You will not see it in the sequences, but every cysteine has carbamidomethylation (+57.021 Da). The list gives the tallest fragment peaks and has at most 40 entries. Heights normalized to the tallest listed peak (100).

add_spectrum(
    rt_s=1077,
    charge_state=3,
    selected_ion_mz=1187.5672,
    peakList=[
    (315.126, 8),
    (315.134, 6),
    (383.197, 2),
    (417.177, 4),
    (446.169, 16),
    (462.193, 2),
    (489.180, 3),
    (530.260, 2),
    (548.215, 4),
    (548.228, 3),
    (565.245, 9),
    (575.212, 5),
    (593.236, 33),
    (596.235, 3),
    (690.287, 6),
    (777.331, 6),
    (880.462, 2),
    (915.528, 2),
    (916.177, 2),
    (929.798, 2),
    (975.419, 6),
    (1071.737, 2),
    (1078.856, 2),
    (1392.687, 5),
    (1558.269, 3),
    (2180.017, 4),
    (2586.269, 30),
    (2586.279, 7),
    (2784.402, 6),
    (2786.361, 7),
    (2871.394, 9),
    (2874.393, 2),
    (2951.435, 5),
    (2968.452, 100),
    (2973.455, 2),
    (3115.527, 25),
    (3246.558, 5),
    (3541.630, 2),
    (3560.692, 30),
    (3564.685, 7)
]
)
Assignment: NAEMFPSPTPPLVSPTAVIEEENDDSVREFSR
Match confidence: 0.90
Other candidates: none
Calculated mass: 3559.6777 Da | Precursor error: +0.6 ppm | Matched intensity: 81% | Bonds covered: 8 of 31 | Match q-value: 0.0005 | Protein: Protein SRL3 (SRL3, P36167) | Organism: Saccharomyces cerevisiae
Fragment assignments: {"880.462": "y(7)", "2180.017": "y(19)", "2586.269": "y(23)", "2784.402": "y(25)", "1392.687": "y(25)++", "2871.394": "y(26)", "2968.452": "y(27)", "3115.527": "y(28)", "1558.269": "y(28)++", "3246.558": "y(29)", "315.126": "b(3)", "446.169": "b(4)", "593.236": "b(5)", "690.287": "b(6)", "777.331": "b(7)", "975.419": "b(9)", "2951.435": "y(27)-NH3", "565.245": "a(5)", "3560.692": "parent"}

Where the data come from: Species: Saccharomyces cerevisiae. Sample conditions: genotype: wild type; method: TiO2 phospho enrichment, timsTOF Flex ddaPASEF. Protein digestion was performed with trypsin.